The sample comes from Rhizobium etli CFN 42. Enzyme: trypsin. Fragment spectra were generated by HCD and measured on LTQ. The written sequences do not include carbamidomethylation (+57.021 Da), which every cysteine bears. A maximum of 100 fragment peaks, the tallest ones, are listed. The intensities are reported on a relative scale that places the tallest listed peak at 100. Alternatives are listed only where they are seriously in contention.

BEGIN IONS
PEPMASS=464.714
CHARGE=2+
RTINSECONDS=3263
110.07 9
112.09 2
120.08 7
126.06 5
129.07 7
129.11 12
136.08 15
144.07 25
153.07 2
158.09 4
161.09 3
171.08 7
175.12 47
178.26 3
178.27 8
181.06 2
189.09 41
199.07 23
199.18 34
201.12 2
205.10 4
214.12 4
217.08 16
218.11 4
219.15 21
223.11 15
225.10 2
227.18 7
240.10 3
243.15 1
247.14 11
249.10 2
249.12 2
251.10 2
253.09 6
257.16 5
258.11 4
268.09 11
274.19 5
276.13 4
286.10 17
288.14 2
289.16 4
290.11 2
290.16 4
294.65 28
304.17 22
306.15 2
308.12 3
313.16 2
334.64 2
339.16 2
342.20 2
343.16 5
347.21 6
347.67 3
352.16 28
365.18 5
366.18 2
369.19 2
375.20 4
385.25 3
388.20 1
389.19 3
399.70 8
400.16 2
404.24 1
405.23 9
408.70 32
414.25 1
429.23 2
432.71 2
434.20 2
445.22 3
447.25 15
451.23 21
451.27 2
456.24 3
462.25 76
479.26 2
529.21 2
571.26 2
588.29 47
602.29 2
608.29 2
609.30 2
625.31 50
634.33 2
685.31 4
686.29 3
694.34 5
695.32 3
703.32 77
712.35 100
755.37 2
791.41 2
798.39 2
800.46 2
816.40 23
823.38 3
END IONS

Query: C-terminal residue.
Arginine (R).

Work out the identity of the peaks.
[(175.12, "y1"), (274.19, "y2"), (405.23, "y3"), (462.25, "y4"), (625.31, "y5"), (313.16, "y5(2+)"), (712.35, "y6"), (217.08, "b2"), (158.09, "y1-NH3"), (257.16, "y2-NH3"), (388.20, "y3-NH3"), (445.22, "y4-NH3"), (608.29, "y5-NH3"), (694.34, "y6-H2O"), (695.32, "y6-NH3"), (347.67, "y6-H2O(2+)"), (199.07, "b2-H2O"), (286.10, "b3-H2O"), (189.09, "a2"), (223.11, "SY-CO internal"), (251.10, "SY internal"), (288.14, "GMV internal"), (290.11, "SYG-H2O internal"), (308.12, "SYG internal"), (112.09, "imm(R-NH3)"), (136.08, "imm(Y)")]

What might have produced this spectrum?
1. DTSYGMVR (99%)
Probable second peptide in the scan: LLDHFER/2 at m/z 465.25, with b2 227.18, b3 342.20, y3 451.23, b4 479.26, y4 588.29, y5 703.32, b6 755.37, y6 816.40